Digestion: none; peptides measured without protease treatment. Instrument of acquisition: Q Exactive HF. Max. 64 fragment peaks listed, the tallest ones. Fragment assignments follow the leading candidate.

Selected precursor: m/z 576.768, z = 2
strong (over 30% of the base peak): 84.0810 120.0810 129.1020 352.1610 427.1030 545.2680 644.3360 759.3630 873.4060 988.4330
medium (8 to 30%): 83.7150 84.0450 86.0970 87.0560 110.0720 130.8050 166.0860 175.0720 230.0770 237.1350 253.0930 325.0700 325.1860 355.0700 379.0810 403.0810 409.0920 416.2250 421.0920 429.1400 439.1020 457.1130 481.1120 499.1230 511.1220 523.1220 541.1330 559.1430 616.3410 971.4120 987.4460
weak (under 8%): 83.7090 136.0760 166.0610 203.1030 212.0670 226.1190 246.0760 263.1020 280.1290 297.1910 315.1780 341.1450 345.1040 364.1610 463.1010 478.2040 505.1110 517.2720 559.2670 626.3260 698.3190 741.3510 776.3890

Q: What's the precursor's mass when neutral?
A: 1151.521 Da; that is (m/z − 1.00728) times 2.

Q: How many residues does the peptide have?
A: Length: 10 residues.

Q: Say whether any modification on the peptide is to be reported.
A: No, none to report.

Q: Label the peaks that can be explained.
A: {"y1": 166.0860, "y2": 280.1290, "b3": 315.1780, "b4": 416.2250, "b5": 545.2680, "b6": 644.3360, "b7": 759.3630, "b8": 873.4060, "b9": 987.4460, "y2-17": 263.1020, "b6-18": 626.3260, "b7-18": 741.3510, "a5": 517.2720, "a6": 616.3410, "immonium E-18": 84.0450, "immonium N": 87.0560, "immonium F": 120.0810}

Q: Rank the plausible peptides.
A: RSATEVDNNF - 0.99

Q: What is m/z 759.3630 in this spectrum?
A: m/z 759.3630 is identified as b7, representing the first 7 residues (RSATEVD), charge 1+.

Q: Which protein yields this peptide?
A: Pre-mRNA 3'-end-processing factor FIP1 (FIP1L1, Q6UN15), residues 344 to 353.

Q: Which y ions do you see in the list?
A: y1 and y2.